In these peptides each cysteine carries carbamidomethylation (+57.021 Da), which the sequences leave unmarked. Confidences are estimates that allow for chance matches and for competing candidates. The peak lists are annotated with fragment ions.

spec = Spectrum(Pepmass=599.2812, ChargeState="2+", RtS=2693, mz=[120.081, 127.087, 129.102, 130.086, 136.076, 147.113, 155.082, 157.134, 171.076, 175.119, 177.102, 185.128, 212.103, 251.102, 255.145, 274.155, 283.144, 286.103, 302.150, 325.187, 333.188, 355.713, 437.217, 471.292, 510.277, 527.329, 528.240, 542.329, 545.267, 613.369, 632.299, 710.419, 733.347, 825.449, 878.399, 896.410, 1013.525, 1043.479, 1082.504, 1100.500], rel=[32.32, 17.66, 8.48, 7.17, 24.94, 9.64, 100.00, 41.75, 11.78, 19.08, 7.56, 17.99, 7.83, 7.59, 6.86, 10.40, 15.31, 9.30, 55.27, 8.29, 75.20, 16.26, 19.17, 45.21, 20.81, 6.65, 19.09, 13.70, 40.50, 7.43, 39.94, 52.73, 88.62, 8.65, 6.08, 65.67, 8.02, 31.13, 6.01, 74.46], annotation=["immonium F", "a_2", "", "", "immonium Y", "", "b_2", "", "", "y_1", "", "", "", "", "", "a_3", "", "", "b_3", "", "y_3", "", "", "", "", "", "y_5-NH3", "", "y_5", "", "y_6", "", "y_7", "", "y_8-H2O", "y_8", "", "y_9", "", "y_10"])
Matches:
- PGFYTSPDGTR 99%
PTMs: none | Theoretical neutral mass: 1196.5462 Da | Mass error: +1.4 ppm | Explained intensity: 66% | Backbone bonds with an ion: 8 of 10 | Precursor neutral mass: 1196.548 Da

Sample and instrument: The analysed material came from Homo sapiens. Sample conditions: clinical group: histologically normal; time: adult; material: ovary; extract: SDS-PAGE gel protein fractionation; method: gel fractionation, LTQ Orbitrap Elite; fraction: 01. Fragment ions were generated by HCD.